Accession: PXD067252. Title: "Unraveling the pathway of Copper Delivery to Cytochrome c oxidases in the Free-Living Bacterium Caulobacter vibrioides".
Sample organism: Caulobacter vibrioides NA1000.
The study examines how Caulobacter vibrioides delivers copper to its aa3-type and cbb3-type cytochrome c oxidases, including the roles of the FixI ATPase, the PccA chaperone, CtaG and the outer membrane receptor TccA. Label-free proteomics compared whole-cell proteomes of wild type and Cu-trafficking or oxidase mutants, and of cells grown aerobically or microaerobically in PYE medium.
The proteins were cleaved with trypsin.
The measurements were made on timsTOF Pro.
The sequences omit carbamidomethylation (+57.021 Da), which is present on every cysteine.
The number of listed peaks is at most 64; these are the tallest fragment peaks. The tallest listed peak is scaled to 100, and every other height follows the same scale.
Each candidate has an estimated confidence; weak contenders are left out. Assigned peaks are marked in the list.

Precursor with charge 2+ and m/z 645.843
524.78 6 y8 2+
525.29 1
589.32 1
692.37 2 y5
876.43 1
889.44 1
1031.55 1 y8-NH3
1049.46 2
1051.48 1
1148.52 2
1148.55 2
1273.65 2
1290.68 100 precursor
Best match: IEAERFELQR
Reliability: 60%